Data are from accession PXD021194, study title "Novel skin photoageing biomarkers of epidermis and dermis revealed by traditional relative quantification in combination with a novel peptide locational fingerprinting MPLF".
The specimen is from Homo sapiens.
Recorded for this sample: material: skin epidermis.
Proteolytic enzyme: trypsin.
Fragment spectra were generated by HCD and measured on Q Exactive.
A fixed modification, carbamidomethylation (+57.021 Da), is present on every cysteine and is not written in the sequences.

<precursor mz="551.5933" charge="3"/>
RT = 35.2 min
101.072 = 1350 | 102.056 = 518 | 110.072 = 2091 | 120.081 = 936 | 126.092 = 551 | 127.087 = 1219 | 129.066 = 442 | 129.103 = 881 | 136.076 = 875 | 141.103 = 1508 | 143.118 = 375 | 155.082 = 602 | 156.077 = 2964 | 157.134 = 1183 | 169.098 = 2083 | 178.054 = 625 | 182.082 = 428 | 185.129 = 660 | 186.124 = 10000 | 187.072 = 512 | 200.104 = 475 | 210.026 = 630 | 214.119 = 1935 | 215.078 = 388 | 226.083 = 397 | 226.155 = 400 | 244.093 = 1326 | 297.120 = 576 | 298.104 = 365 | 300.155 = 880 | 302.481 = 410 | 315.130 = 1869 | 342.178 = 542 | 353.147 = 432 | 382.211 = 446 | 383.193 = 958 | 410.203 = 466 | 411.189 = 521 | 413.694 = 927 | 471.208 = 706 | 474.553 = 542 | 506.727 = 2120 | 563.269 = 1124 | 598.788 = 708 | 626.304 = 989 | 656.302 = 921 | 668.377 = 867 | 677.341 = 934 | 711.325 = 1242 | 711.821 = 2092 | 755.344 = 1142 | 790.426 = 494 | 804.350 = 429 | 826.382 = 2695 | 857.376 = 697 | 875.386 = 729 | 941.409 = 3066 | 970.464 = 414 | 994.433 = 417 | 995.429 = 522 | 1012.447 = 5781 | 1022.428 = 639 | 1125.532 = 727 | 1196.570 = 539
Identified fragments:
| m/z | ion |
|---|---|
| 156.08 | y1 |
| 626.30 | y5 |
| 755.34 | y6 |
| 826.38 | y7 |
| 413.69 | y7^2 |
| 941.41 | y8 |
| 471.21 | y8^2 |
| 1012.45 | y9 |
| 506.73 | y9^2 |
| 1125.53 | y10 |
| 563.27 | y10^2 |
| 1196.57 | y11 |
| 598.79 | y11^2 |
| 656.30 | y12^2 |
| 214.12 | b2 |
| 342.18 | b3 |
| 994.43 | y9-H2O |
| 995.43 | y9-NH3 |
| 711.33 | y13-H2O^2 |
| 711.82 | y13-NH3^2 |
| 186.12 | a2 |
| 157.13 | internal-AI-CO |
| 185.13 | internal-AI |
| 187.07 | internal-DA |
| 244.09 | internal-QD |
| 300.16 | internal-DAI |
| 315.13 | internal-QDA |
| 101.07 | immonium Q |
| 102.06 | immonium E |
| 110.07 | immonium H |
Peptide matches:
  NVQDAIADAEQRGEH | firm
Precursor error: +1.8 ppm; Share of listed intensity explained: 69%; Bonds covered: 10 of 14; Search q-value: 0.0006; Source protein: Keratin, type II cytoskeletal 2 epidermal (KRT2, P35908); Position in protein: 419-433; Protein's organism: Homo sapiens; Precursor neutral mass: 1651.758 Da; Order not shown by the fragments: N1-V2, Q11-E14